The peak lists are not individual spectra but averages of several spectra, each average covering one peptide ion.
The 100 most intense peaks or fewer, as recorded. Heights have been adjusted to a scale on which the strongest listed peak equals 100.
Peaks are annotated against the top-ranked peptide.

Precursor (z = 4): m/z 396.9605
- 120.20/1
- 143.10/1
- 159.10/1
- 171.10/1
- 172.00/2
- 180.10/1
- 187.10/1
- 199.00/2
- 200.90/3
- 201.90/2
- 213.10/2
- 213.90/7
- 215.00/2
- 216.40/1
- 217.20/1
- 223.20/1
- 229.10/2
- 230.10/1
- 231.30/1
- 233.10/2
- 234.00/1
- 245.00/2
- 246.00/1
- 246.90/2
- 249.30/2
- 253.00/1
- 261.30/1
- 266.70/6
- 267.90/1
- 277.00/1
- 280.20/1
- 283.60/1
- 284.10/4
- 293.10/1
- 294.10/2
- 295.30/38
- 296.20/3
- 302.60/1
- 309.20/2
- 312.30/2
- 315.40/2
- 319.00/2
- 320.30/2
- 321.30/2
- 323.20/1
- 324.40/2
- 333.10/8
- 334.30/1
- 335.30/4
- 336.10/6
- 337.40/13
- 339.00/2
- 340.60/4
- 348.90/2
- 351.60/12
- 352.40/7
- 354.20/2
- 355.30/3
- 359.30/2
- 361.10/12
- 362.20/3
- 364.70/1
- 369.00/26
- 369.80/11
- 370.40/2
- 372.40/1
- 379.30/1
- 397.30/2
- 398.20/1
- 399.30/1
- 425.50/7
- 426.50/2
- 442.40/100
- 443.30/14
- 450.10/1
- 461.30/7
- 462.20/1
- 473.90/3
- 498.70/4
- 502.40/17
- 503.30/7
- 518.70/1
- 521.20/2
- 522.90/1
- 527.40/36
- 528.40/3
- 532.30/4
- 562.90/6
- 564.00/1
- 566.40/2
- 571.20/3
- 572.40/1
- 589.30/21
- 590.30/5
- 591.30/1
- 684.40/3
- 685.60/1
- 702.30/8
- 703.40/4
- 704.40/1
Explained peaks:
y7²⁺: 369.00
y8²⁺: 442.40
y10²⁺: 527.40
y11²⁺: 562.90
b4: 461.30
b5: 532.30
b6: 589.30
b7: 702.30
b7²⁺: 351.60
y8³⁺ or b6²⁺: 295.30
b4 iso1: 462.20
b6 iso1: 590.30
b7 iso1: 703.40
Suggested sequence: MDTLAGIFGIGQHPK (almost certain, 98%)
Modifications: none
Elemental formula: C71H113N19O20S
Share of listed intensity explained: 52%
Bonds covered: 5 of 14
Protein: Glycine--tRNA ligase beta subunit (glyS, P00961)
Stretches of unproven order: M1-L4, G9-K15

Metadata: Sample source (organism): Escherichia coli. Fragmentation was carried out by CID. Low-resolution MS/MS; allow 0.5 m/z on fragment masses.